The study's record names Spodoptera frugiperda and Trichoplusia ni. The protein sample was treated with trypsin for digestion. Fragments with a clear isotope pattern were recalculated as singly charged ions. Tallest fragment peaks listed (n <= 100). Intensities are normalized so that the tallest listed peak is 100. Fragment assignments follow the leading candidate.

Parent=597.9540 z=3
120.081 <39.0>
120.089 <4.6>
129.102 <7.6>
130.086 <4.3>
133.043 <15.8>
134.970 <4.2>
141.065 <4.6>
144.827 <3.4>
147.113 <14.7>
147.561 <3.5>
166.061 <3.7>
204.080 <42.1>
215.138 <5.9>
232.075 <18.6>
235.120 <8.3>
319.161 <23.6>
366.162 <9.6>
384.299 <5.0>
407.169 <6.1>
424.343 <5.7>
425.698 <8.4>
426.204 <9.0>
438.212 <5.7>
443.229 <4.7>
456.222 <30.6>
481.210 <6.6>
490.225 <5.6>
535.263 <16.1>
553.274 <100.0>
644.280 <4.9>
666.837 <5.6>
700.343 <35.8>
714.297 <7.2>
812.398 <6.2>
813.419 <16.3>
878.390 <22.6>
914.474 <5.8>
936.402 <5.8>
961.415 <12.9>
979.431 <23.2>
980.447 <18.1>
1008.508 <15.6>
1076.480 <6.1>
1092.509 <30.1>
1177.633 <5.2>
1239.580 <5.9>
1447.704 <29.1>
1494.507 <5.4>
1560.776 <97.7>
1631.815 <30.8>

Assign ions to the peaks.
- 120.081: immonium F
- 129.102: y1-H2O
- 130.086: y1-NH3
- 133.043: a1
- 147.113: y1
- 204.080: a2
- 215.138: internal TL
- 232.075: b2
- 235.120: internal PH
- 319.161: y3
- 366.162: b6(2+)
- 407.169: internal PHGD
- 438.212: y4-H2O
- 456.222: y4
- 481.210: b8-H2O(2+)
- 490.225: b8(2+)
- 535.263: y5-H2O
- 553.274: y5
- 666.837: y11(2+)
- 700.343: y6
- 714.297: b6-NH3
- 813.419: y7
- 878.390: b7
- 914.474: y8
- 961.415: b8-H2O
- 979.431: b8
- 1092.509: b9
- 1239.580: b10
- 1447.704: y12
- 1560.776: y13
- 1631.815: y14

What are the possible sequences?
C[+57.0215]ALDRDFTLFPHGDK
Estimated probability: 99%
Alternative assignments: none close

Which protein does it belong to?
Multidrug resistance-associated protein 4-like (LOC113493562, A0A7E5VGG8, Trichoplusia ni), residues 580 to 594.

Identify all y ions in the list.
y1, y3, y4, y5, y6, y7, y8, y11, y12, y13 and y14.

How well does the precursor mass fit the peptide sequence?
Calculated m/z: 597.9543; error: -0.5 ppm.